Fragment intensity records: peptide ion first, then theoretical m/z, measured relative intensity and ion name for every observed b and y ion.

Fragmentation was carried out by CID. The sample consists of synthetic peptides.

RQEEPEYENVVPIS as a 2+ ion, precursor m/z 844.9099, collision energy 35
316.187,30[y3] 415.255,6[y4]
531.230,1[b8^2] 543.252,5[b4]
588.252,5[b9^2] 628.366,1[y6]
637.786,10[b10^2] 640.305,5[b5]
687.320,24[b11^2] 735.847,6[b12^2]
757.409,2[y7] 769.348,3[b6]
792.389,24[b13^2] 932.411,2[b7]
1061.453,3[b8] 1146.568,3[y10]
1274.565,11[b10] 1275.610,6[y11]
1373.633,100[b11]

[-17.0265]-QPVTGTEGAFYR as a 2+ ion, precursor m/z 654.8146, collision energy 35
209.092,1[b2] 308.160,3[b3]
338.182,60[y2] 371.680,3[y6^2]
409.208,21[b4] 422.203,3[y7^2]
450.714,5[y8^2] 466.230,7[b5]
485.251,100[y3] 501.238,71[y9^2]
550.772,22[y10^2] 556.288,17[y4]
567.277,32[b6] 599.299,4[y11^2]
613.309,77[y5] 696.320,24[b7]
742.352,40[y6] 753.341,18[b8]
824.378,79[b9] 843.400,18[y7]
900.421,35[y8] 971.447,56[b10]
1001.469,44[y9] 1100.537,1[y10]
1134.510,25[b11]

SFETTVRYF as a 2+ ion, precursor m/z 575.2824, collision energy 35
166.086,7[y1] 235.108,15[b2]
329.150,27[y2] 364.150,8[b3]
411.211,4[b7^2] 458.232,4[y7^2]
465.198,19[b4] 485.251,25[y3]
492.743,84[b8^2] 531.766,6[y8^2]
566.246,100[b5] 584.319,25[y4]
665.314,5[b6] 685.367,18[y5]
786.414,27[y6] 821.415,39[b7]
915.457,26[y7] 984.479,25[b8]

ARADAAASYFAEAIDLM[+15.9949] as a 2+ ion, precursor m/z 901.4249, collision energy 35
279.137,8[y2] 357.680,2[b8^2]
394.164,27[y3] 414.210,6[b4]
485.247,5[b5] 507.248,17[y4]
512.746,1[b10^2] 548.265,3[b11^2]
556.284,12[b6] 578.285,24[y5]
612.786,5[b12^2] 627.321,23[b7]
648.304,18[b13^2] 704.846,13[b14^2]
707.328,21[y6] 714.353,17[b8]
762.360,65[b15^2] 778.365,21[y7]
818.902,43[b16^2] 865.906,11[y16^2]
877.416,37[b9] 925.434,24[y8]
1024.485,37[b10] 1088.497,11[y9]
1095.522,36[b11] 1175.529,10[y10]
1224.564,53[b12] 1246.566,6[y11]
1295.601,36[b13] 1317.603,2[y12]
1388.640,2[y13] 1408.686,100[b14]
1523.713,20[b15] 1636.797,14[b16]

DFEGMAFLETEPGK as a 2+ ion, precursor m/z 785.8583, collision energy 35
263.103,8[b2] 301.187,91[y3]
387.206,1[y7^2] 392.145,9[b3]
430.230,47[y4] 449.167,8[b4]
460.740,2[y8^2] 531.277,45[y5]
561.779,7[y10^2] 580.207,30[b5]
651.244,55[b6] 654.811,36[y12^2]
660.320,72[y6] 728.345,2[y13^2]
773.404,66[y7] 798.313,23[b7]
911.397,61[b8] 920.472,98[y8]
991.509,100[y9] 1040.439,44[b9]
1122.550,15[y10] 1141.487,67[b10]
1179.571,43[y11] 1270.530,97[b11]
1308.614,13[y12] 1367.582,4[b12]
1424.604,4[b13]

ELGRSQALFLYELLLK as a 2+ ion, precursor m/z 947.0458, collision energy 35
373.281,11[y3] 428.238,1[b8^2]
456.257,7[b4] 486.365,20[y4]
501.772,9[b9^2] 519.815,8[y8^2]
543.289,4[b5] 558.314,21[b10^2]
615.408,16[y5] 639.846,34[b11^2]
671.347,12[b6] 675.905,3[y11^2]
704.367,100[b12^2] 719.421,2[y12^2]
742.384,15[b7] 760.909,59[b13^2]
778.471,20[y6] 797.472,2[y13^2]
817.451,24[b14^2] 825.983,8[y14^2]
855.468,49[b8] 873.993,14[b15^2]
882.525,82[y15^2] 891.555,21[y7]
1002.537,50[b9] 1038.623,22[y8]
1115.621,60[b10] 1151.708,9[y9]
1222.745,7[y10] 1278.684,33[b11]
1350.803,4[y11] 1407.727,51[b12]
1437.835,11[y12] 1520.811,37[b13]
1633.895,52[b14] 1746.979,29[b15]
1764.042,1[y15]

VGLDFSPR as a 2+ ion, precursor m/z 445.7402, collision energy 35
157.097,11[b2] 175.119,2[y1]
270.181,16[b3] 272.172,14[y2]
359.204,49[y3] 367.695,52[y6^2]
385.208,47[b4] 396.206,5[y7^2]
506.272,77[y4] 532.277,17[b5]
619.309,4[b6] 621.299,100[y5]
716.361,1[b7] 734.383,37[y6]
791.405,42[y7]